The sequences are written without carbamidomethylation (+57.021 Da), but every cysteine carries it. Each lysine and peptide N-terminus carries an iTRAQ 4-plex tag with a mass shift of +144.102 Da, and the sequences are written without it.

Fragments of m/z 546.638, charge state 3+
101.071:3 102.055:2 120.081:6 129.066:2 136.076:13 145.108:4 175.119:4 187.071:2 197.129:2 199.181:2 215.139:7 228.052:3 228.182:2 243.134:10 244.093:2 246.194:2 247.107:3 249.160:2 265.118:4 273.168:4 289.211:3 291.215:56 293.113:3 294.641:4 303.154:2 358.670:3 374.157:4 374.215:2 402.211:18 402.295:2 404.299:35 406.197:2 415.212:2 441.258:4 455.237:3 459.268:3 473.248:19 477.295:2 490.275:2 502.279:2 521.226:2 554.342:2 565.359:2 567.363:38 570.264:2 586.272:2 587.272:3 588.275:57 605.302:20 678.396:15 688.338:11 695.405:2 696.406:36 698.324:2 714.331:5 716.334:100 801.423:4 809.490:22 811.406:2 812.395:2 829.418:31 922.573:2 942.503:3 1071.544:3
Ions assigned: y1 +K = 291.215 | y2 +L = 404.299 | y3 +Y = 567.363 | y4 +E = 696.406 | y5 +I = 809.490 | y6 +I = 922.573 | b2 +GA = 273.168 | b3 +E = 402.211 | b4 +A = 473.248 | b5 +D = 588.275 | b6 +Q = 716.334 | b7 +I = 829.418 | b8 +I = 942.503 | b9 +E = 1071.544 | y4-H2O = 678.396 | b4-H2O = 455.237 | b5-H2O = 570.264 | b6-H2O = 698.324 | b7-H2O = 811.406 | b7-NH3 = 812.395 | a3 = 374.215 | a6 = 688.338 | a7 = 801.423 | internal AD = 187.071 | internal IE-CO = 215.139 | internal IE = 243.134 | internal DQ = 244.093 | internal EY-CO = 265.118 | internal EY = 293.113 | internal IEY = 406.197 | imm(Q) = 101.071 | imm(E) = 102.055 | imm(Y) = 136.076 | cleaved tag = 145.108
Plausible peptides:
- GAEADQIIEYLK: confident, 99%
Molecular formula: C68[13C]6H120N16[15N]2O23
Calculated monoisotopic mass: 1636.8916 Da
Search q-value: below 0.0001
Measured neutral mass: 1636.892 Da

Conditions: The analysed material came from Mus musculus. Experimental condition: material: sperm; itraq mix: Cmtm4 knockout and wild type. Peptides were produced with trypsin as the protease. Acquired on Q Exactive.